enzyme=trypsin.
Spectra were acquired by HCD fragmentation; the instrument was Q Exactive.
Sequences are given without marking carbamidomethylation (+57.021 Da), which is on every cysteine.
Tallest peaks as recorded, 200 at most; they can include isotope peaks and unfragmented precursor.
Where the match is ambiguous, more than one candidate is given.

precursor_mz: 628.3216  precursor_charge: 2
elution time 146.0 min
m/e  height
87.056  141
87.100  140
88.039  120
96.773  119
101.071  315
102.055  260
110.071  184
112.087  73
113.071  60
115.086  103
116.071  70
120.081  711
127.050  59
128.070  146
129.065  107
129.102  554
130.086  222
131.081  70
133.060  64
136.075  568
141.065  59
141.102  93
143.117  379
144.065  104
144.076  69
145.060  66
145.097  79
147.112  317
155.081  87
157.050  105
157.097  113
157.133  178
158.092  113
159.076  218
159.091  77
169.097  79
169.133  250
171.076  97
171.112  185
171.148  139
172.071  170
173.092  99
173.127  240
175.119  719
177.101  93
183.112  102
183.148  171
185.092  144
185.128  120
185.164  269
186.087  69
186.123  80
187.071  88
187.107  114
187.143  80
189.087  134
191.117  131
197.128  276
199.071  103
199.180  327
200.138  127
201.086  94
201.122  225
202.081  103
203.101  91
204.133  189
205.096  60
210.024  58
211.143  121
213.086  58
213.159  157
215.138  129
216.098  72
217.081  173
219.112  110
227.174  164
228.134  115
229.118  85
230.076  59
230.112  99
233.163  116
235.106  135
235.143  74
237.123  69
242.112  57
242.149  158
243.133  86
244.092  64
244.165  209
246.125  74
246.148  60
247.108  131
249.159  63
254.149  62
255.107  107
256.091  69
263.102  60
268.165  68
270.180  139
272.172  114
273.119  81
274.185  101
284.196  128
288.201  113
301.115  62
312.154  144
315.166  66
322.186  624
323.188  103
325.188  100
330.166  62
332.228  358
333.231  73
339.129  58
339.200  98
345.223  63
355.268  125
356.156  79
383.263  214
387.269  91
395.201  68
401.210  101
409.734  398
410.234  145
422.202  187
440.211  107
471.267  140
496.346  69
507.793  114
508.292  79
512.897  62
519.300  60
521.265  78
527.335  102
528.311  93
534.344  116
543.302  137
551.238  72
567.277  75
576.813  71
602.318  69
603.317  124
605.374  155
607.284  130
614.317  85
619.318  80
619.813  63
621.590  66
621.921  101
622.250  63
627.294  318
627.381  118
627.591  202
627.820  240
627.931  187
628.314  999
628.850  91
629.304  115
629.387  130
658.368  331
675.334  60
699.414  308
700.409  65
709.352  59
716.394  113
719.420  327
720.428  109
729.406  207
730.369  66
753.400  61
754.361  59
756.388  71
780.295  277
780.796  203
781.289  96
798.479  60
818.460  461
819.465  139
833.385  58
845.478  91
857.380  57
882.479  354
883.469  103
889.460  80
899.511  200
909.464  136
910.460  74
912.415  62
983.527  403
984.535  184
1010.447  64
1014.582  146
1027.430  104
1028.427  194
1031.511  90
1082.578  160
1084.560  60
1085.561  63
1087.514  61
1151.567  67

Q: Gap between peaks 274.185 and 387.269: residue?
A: Measured gap 113.084 versus residue mass 113.084: a match to leucine or isoleucine (L/I).

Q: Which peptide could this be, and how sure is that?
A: NGTTYNAFLVR - 99%

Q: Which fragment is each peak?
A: 175.119: y1, 274.185: y2, 387.269: y3, 605.374: y5, 719.420: y6, 882.479: y7, 983.527: y8, 172.071: b2, 273.119: b3, 158.092: y1-NH3, 255.107: b3-H2O, 256.091: b3-NH3, 356.156: b4-H2O, 87.056: a1, 144.076: a2, 619.318: prec-H2O 2+, 112.087: imm R-NH3, 120.081: imm F, 136.075: imm Y, 720.428: y6 13C, 984.535: y8 13C

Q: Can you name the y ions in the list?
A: y1, y2, y3, y5, y6, y7 and y8.